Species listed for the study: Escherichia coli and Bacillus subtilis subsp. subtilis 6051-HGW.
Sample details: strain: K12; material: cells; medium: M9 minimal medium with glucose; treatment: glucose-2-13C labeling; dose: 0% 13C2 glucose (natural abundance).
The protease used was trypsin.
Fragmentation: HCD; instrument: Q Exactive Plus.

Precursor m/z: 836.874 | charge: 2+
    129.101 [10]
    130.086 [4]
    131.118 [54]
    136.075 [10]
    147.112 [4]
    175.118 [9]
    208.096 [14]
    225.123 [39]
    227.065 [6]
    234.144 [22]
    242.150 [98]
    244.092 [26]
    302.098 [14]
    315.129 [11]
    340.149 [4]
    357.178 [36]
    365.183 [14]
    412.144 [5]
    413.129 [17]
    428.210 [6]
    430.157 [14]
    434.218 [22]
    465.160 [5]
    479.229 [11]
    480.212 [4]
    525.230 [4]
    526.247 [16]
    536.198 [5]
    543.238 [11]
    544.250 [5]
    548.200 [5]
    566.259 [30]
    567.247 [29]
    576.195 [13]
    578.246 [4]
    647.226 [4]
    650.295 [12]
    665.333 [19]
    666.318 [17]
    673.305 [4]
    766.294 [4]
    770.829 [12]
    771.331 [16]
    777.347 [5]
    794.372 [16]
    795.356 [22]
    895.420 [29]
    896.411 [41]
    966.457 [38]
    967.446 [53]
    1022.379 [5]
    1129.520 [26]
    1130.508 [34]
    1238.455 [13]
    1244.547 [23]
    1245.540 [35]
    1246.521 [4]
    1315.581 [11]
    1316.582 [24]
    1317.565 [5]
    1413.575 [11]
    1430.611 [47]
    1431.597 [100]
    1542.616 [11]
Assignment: IQDADYATEVSN(+0.98)MSK
Estimated probability: 85%
Modifications: deamidation on N12
Molecular formula: C69H109N17O29S
Theoretical neutral mass: 1671.7298 Da
Intensity explained: 60%
Backbone bonds with an ion: 13 of 14
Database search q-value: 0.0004
Source protein: Flagellin (fliC, P04949)
Species: Escherichia coli
Neutral mass: 1671.733 Da
Peaks accounted for: y1 (147.112); y2 (234.144); y3 (365.183); y4 (480.212); y5 (567.247); y6 (666.318); y7 (795.356); y8 (896.411); y9 (967.446); y10 (1130.508); y11 (1245.540); y12 (1316.582); y13 (1431.597); b2 (242.150); b3 (357.178); b4 (428.210); b5 (543.238); b7 (777.347); y1-H2O (129.101); y1-NH3 (130.086); y13-H2O (1413.575); y14-NH3 (1542.616); y14-H2O 2+ (771.331); b2-NH3 (225.123); b3-NH3 (340.149); b5-H2O (525.230); internal-QD (244.092); internal-DAD (302.098); internal-QDA (315.129); internal-QDAD (430.157); internal-DADY (465.160); Y immonium (136.075)